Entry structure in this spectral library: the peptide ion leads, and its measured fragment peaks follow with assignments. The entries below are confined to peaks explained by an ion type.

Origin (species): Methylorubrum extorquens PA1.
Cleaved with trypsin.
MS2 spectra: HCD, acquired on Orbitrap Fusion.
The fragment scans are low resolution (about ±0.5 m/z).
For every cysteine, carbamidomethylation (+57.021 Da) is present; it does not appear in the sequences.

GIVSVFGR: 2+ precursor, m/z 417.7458
mz[120.3] = 14 "F immonium"
mz[143.1] = 96 "a2"
mz[157.1] = 8 "y1-H2O"
mz[158.2] = 9 "y1-NH3"
mz[171.0] = 39 "b2"
mz[175.1] = 20 "y1"
mz[215.2] = 8 "y2-NH3"
mz[232.1] = 10 "y2"
mz[270.2] = 6 "b3"
mz[362.1] = 14 "y3-NH3"
mz[379.2] = 28 "y3"
mz[478.3] = 25 "y4"
mz[479.3] = 7 "y4 isotope"
mz[565.3] = 100 "y5"
mz[566.3] = 24 "y5 isotope"
mz[664.4] = 54 "y6"
mz[665.5] = 19 "y6 isotope"
Probability: 99%